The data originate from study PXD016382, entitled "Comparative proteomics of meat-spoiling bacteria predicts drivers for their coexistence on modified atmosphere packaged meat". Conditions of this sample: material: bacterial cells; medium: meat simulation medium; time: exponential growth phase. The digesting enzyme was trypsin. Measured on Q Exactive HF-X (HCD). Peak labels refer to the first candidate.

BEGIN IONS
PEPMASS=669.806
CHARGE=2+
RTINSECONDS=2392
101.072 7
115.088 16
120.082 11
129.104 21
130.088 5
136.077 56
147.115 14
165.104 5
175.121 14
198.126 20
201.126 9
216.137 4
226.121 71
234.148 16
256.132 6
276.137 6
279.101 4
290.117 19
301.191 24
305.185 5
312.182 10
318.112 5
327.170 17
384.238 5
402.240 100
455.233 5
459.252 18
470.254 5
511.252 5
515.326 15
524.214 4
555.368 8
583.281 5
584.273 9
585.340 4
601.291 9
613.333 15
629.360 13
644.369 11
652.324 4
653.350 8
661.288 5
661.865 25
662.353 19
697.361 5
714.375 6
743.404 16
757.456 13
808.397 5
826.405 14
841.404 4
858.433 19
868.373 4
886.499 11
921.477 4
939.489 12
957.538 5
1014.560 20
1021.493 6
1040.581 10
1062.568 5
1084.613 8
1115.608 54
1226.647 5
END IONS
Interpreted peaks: F immonium (120.082), Y immonium (136.077), y1 (175.121), a3 (290.117), y2 (312.182), b3 (318.112), y3 (459.252), y8^2 (511.252), y9-NH3^2 (584.273), y5 (629.360), precursor-NH3^2 (661.288), y6 (743.404), y7-NH3 (841.404), y7 (858.433), y8 (1021.493)
Best candidate: N[Ammonia-loss]GYYDNGIFHR (possible)
Precursor neutral mass: 1337.597 Da